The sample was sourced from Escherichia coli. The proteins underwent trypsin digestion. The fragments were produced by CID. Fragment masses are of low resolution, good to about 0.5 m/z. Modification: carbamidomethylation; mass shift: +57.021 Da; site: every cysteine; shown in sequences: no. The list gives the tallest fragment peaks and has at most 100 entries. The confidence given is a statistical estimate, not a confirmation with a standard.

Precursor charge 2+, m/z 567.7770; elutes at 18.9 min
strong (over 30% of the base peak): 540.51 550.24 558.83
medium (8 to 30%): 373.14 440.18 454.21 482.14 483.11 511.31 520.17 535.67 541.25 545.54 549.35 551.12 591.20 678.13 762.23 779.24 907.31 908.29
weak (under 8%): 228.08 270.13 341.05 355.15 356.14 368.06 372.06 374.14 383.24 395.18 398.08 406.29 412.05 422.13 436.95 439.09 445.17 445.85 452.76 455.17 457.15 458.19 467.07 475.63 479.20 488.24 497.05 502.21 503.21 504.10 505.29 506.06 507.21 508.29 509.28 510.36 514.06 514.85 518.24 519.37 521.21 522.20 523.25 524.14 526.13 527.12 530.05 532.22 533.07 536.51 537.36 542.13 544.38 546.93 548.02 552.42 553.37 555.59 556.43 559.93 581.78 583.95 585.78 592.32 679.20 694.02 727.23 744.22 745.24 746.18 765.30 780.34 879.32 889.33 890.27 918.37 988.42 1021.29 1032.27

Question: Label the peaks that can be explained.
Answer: 228.08 = b(2), 355.15 = y(3)-H2O, 373.14 = y(3), 374.14 = y(3) isotope, 439.09 = b(4)-H2O, 440.18 = b(4)-NH3, 454.21 = y(8)++, 457.15 = b(4), 458.19 = b(4) isotope, 511.31 = y(9)++, 520.17 = y(4), 521.21 = y(4) isotope, 558.83 = p-H2O++, 591.20 = y(5), 592.32 = y(5) isotope, 678.13 = y(6), 679.20 = y(6) isotope, 744.22 = b(7)-H2O, 745.24 = b(7)-NH3, 746.18 = b(7)-NH3 isotope, 762.23 = b(7), 779.24 = y(7), 780.34 = y(7) isotope, 889.33 = y(8)-H2O, 890.27 = y(8)-NH3, 907.31 = y(8), 908.29 = y(8) isotope, 988.42 = b(9), 1021.29 = y(9)

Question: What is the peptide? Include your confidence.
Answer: INQTSAM[Oxidation]PEK [very high, 99%]